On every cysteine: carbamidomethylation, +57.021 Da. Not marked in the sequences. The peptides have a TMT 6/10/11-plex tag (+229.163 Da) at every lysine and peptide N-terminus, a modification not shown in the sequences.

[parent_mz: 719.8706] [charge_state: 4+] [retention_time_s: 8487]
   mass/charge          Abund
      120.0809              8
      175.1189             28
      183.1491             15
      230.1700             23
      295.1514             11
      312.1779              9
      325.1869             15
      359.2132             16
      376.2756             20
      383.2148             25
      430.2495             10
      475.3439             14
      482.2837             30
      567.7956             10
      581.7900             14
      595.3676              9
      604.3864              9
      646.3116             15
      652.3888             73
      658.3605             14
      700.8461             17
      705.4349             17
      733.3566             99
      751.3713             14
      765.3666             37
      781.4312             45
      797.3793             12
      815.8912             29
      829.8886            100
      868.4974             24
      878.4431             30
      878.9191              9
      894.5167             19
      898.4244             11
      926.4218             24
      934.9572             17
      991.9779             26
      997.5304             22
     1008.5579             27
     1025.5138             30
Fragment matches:
mz,ion
175.12,y(1)
230.17,cleaved tag
295.15,y(2)-NH3
312.18,y(2)
325.19,int(PLN)
359.21,b(1)
383.21,y(3)
430.25,b(2)
482.28,y(4)
595.37,y(5)
652.39,y(6)
700.85,b(11)++
733.36,b(5)
765.37,b(12)++
781.43,y(7)
829.89,b(13)++
894.52,y(8)
934.96,b(15)++
991.98,b(16)++
1008.56,y(9)
Peptide call: EATSDPSRTPEEEPLNLEGLVAHR
Estimated confidence: 99%
Molecular formula: C119[13C]4H199N34[15N]O44 | Calculated mass: 2875.4515 Da | Error: +0.6 ppm | Share of listed intensity explained: 65% | Cleavages seen: 15 of 23 | Protein: Tensin-1 (TNS1, Q9HBL0) | Organism: Homo sapiens | Stretches of unproven order: T3-D5, P6-E11, P14-L15

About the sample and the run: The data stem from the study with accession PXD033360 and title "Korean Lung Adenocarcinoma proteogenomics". The origin of the sample is Homo sapiens. The sample: material: lung tissue; clinical group: never-smoker lung adenocarcinoma without EGFR or ALK alteration; extract: tryptic peptides, high-pH reversed-phase fraction, global proteome; fraction: 11. The sample was digested using trypsin. The spectra come from Q Exactive, and fragmentation was by HCD.